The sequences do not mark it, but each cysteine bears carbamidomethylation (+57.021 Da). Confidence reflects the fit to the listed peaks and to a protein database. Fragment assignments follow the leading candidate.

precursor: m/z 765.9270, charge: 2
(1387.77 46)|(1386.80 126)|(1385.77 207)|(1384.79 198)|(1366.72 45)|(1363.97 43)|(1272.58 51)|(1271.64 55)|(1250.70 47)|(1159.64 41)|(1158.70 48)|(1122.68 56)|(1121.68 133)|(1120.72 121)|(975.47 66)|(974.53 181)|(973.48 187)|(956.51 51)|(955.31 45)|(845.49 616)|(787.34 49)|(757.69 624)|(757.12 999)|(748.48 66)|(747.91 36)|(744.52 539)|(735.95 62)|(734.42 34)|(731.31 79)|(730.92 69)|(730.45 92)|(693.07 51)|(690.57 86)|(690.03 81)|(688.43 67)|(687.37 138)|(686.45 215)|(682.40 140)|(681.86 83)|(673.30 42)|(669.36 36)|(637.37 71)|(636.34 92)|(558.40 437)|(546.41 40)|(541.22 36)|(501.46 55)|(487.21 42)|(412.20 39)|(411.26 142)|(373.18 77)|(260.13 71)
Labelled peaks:
260.13 y2
373.18 y3
501.46 y4
744.52 y7
845.49 y8
1120.72 y10
681.86 y12++
730.45 y13++
411.26 b4
686.45 b6
787.34 b7
1158.70 b11
1271.64 b12
1384.79 b13
1366.72 b13-H2O
558.40 y5 or b5
973.48 y9 or b9
757.12 p-H2O++
412.20 b4 isotope
1159.64 b11 isotope
1272.58 b12 isotope
1385.77 b13 isotope
Suggested sequence: APLEFQTGEGQLIK (99%)
Modifications: none
Mass error: +19.9 ppm
Matched intensity: 62%
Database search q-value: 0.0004
Order not shown by the fragments: L3-E4, F5-Q6, G8-G10

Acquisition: The sample was prepared from Desulfococcus multivorans DSM 2059. Experimental condition: strain: 1be1 (DSM 2059); material: cells; extract: whole-cell lysate, tryptic digest (soluble proteins, shotgun). Proteolysis: trypsin. Data acquired on Bruker Daltonics amaZon series. Fragment m/z values are accurate only to about 0.5.